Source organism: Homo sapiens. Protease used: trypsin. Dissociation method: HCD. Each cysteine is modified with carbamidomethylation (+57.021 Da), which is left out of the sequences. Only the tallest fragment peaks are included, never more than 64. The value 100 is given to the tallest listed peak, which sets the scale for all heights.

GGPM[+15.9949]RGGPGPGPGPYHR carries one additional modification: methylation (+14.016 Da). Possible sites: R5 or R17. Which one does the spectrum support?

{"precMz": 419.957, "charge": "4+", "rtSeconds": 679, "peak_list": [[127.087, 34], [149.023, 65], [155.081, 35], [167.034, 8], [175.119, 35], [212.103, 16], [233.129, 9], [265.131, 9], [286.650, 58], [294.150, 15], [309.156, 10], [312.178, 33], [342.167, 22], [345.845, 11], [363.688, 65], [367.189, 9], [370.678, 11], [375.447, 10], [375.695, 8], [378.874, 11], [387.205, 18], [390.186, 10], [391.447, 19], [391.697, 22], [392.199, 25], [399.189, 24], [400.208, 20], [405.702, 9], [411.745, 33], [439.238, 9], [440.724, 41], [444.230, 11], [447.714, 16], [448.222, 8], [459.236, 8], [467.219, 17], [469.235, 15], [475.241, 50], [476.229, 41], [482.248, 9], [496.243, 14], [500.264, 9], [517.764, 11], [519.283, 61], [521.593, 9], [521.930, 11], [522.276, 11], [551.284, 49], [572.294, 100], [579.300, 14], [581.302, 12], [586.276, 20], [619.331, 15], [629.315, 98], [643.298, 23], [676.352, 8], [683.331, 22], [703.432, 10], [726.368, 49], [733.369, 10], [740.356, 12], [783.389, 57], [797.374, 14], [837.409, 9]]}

It sits on R5: GGPM[+15.9949]R[+14.0157]GGPGPGPGPYHR. y6++ at 363.688, y4 at 572.294 and y5 at 629.315 can be matched with the modification on R5, but not with it on R17.

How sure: confident, 99%
Identified fragments: y4 = 572.294, y5 = 629.315, y6++ = 363.688, y4++ = 286.650, y7 = 783.389, y3 = 475.241, y6 = 726.368, b11++ = 476.229, y8++ = 440.724, y1 = 175.119, GP internal = 155.081, GP-CO internal = 127.087, y2 = 312.178, y7++ = 392.199, b9++ = 399.189, b7 = 643.298, y15++++ iso1 = 391.697, b6 = 586.276, y15++++ = 391.447, b11-H2O++ = 467.219, b10++ = 447.714, b3 = 212.103, y8+++ = 294.150, y9++ = 469.235, b9 = 797.374, b7-CH4SO = 579.300, b8 = 740.356, y10++ = 517.764, y15+++ iso1 = 521.930, b8++ = 370.678, b6-CH4SO = 522.276, b9-CH4SO = 733.369, b9-H2O++ = 390.186, GPGP internal = 309.156, y16++++ = 405.702, b5++ = 265.131, y15+++ = 521.593, b8-CH4SO = 676.352